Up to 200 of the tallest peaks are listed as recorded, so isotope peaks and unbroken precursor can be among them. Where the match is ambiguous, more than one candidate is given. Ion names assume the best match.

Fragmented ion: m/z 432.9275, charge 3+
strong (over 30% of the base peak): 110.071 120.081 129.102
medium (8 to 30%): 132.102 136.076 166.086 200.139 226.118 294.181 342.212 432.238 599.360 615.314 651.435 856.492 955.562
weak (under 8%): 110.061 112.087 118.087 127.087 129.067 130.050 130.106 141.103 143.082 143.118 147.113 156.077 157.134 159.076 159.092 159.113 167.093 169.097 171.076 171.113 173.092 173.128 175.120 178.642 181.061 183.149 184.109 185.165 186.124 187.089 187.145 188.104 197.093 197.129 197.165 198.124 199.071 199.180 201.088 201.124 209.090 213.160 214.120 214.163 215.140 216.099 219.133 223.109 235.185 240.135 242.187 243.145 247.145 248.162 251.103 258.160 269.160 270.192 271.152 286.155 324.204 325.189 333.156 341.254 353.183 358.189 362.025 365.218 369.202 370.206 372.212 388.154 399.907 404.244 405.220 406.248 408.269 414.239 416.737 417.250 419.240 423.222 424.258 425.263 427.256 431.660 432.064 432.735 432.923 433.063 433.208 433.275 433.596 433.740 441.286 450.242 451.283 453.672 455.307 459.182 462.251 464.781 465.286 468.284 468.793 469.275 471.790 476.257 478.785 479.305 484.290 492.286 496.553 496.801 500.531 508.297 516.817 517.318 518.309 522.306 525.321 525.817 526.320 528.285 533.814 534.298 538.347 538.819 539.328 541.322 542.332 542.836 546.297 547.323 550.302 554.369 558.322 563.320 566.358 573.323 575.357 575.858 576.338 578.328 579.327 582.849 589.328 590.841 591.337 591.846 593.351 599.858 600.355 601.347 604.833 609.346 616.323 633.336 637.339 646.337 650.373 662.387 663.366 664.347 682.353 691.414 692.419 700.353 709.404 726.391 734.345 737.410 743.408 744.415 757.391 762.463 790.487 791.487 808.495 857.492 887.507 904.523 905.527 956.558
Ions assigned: 120.08 imm(F), 136.08 imm(Y), 166.09 y1, 186.12 a2, 197.09 b2-NH3, 214.12 b2, 294.18 y2, 324.20 b3-H2O, 325.19 b3-NH3, 341.25 KVI internal, 342.21 b3, 365.22 y3, 372.21 y6(2+), 399.91 y10(3+), 424.26 b4-NH3, 427.26 precursor-NH3(3+), 441.29 b4, 469.28 y8-H2O(2+), 492.29 IKSY internal, 528.29 y4, 533.81 y9-NH3(2+), 542.33 y9(2+), 542.84 y9(2+) 13C, 554.37 b5, 590.84 y10-NH3(2+), 615.31 y5, 616.32 y5 13C, 743.41 y6, 744.42 y6 13C, 856.49 y7, 857.49 y7 13C, 955.56 y8, 956.56 y8 13C
Top hit: VNKVIKSYAKF
Assignment confidence: 99%
Modifications: none
Theoretical neutral mass: 1295.7602 Da
Matched intensity: 23%
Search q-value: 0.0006
Observed mass: 1295.761 Da
Stretches of unproven order: none

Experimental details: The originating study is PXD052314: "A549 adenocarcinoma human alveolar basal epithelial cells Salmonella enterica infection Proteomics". Species listed for the study: Escherichia coli and Homo sapiens. The sample: strain: A549; material: cells. The peptides went into the measurement without being digested by a protease. The instrument in this experiment was Orbitrap Exploris 480; ions were fragmented by HCD.